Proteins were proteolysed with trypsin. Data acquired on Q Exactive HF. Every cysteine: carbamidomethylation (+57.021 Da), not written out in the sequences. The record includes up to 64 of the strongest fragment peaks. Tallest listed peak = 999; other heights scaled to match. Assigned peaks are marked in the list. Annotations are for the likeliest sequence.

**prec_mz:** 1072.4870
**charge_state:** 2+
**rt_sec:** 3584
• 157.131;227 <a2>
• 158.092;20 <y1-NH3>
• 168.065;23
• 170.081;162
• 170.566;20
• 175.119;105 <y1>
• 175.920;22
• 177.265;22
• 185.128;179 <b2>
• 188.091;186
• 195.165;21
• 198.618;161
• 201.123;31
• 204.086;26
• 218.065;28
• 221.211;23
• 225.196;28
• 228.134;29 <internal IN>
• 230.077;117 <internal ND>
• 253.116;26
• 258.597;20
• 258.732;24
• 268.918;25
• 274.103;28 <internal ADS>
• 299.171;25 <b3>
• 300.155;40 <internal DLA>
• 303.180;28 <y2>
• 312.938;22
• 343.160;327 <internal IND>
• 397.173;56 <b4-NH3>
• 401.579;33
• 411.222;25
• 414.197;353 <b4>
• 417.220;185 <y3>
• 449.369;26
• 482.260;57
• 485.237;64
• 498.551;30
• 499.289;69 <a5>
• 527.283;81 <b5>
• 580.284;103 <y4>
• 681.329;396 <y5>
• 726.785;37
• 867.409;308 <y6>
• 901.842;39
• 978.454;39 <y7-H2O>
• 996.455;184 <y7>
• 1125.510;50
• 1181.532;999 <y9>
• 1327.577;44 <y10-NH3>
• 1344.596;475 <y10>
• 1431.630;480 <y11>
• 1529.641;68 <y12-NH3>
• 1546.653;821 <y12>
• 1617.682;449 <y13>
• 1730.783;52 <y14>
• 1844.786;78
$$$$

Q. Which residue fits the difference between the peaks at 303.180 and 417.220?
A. Subtraction gives 114.040, which matches the residue mass of asparagine (N) (114.043).

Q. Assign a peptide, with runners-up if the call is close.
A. AINDLADSYGQEWTYNQR
Conf.: very high, 99%